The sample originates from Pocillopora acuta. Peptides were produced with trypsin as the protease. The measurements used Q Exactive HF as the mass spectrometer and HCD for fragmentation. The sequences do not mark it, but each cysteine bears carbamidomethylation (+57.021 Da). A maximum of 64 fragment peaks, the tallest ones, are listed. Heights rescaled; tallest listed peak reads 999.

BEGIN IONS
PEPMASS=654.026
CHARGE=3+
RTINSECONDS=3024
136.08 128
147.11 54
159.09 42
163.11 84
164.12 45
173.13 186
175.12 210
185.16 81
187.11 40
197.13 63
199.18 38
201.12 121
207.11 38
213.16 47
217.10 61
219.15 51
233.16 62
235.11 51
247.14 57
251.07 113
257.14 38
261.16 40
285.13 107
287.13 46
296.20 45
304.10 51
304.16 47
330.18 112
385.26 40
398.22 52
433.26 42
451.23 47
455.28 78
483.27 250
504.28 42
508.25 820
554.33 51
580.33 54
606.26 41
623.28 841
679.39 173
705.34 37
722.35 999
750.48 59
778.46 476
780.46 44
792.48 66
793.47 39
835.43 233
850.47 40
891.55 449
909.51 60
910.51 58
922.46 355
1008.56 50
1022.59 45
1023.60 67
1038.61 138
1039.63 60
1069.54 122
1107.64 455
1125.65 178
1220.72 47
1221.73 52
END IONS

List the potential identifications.
VFVHPVVLFSIVDGFER - 99%

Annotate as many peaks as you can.
mz,ion
173.13,SI-CO internal
175.12,y1
185.16,VL-CO internal
197.13,PV internal
201.12,SI internal
207.11,FS-CO internal
213.16,VL internal
217.10,FS-H2O internal
219.15,a2
233.16,LF-CO internal
235.11,FS internal
247.14,b2
261.16,LF internal
287.13,y2-NH3
296.20,PVV internal
304.16,y2
433.26,VHPV internal
451.23,y3
455.28,a4
483.27,b4
508.25,y4
580.33,b5
606.26,y5-NH3
623.28,y5
679.39,b6
722.35,y6
778.46,b7
835.43,y7
891.55,b8
922.46,y8
1038.61,b9
1069.54,y9
1107.64,b10-H2O
1125.65,b10
1220.72,b11-H2O
1221.73,b11-H2O isotope

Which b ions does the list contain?
b2, b4, b5, b6, b7, b8, b9 and b10.

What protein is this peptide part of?
JAB1/MPN/MOV34 metalloenzyme domain-containing protein (pdam_00024526, A0A3M6U646, Pocillopora damicornis), residues 12 to 28 (not unique: other genes encoding it, 1).

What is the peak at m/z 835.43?
m/z 835.43: y7, the last 7 residues (IVDGFER), charge 1+.

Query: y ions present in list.
y1, y2, y3, y4, y5, y6, y7, y8 and y9.